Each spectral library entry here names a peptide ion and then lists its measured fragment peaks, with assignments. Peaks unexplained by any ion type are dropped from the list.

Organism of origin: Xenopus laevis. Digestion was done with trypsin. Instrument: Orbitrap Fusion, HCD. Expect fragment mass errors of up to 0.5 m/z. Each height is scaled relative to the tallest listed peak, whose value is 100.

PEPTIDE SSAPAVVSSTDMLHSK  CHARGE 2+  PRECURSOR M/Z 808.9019
129.1 24 y1-H2O
147.0 23 y1 or a2
228.0 34 b3-H2O
371.2 46 y3
495.3 23 b6-H2O
513.2 22 b6
615.2 25 y5
686.5 84 y13^2+
831.3 22 y7
918.3 37 y8
1005.4 100 y9
1006.4 76 y9 isotope
1104.5 94 y10
1105.4 75 y10 isotope
1203.5 47 y11
1204.5 27 y11 isotope
1256.5 19 y12-H2O
1274.5 27 y12
1371.6 22 y13
Chance of being right: 0.99

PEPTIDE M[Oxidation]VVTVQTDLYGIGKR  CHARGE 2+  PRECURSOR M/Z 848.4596
136.0 43 Imm-Y
175.0 35 y1
219.1 50 a2
247.1 76 b2
346.2 93 b3
360.1 22 y3
429.2 32 b4-H2O
839.6 33 prec-H2O^2+
921.4 26 y8
1022.5 52 y9
1150.6 95 y10
1151.6 33 y10 isotope
1249.4 74 y11
1350.7 100 y12
1351.6 56 y12 isotope
1449.7 34 y13
1450.8 29 y13 isotope
Chance of being right: 0.99

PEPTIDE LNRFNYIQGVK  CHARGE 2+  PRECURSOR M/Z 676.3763
129.1 89 y1-H2O
147.1 100 y1
228.1 16 b2
246.1 21 y2
303.3 40 y3
431.3 32 y4
667.7 30 prec-H2O^2+
808.3 58 b6
809.4 23 b6 isotope
921.3 51 b7
922.5 34 b7 isotope
1049.5 44 b8
1050.4 23 b8 isotope
1106.5 52 b9
1205.5 25 b10
1206.5 22 b10 isotope
Chance of being right: 0.99

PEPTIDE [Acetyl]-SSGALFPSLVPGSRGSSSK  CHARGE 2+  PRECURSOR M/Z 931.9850
129.0 7 y1-H2O
256.0 7 b3-H2O
274.0 21 b3
345.0 100 b4
458.1 50 b5
459.2 10 b5 isotope
605.2 11 b6
606.2 6 b6 isotope
629.6 12 y13^2+
703.4 11 y14^2+
845.4 5 y9-NH3
862.3 61 y9
863.3 26 y9 isotope
961.4 12 y10
1161.6 9 y12
1162.4 6 y12 isotope
1258.5 81 y13
1259.5 55 y13 isotope
1405.6 14 y14
1406.7 13 y14 isotope
Chance of being right: 0.99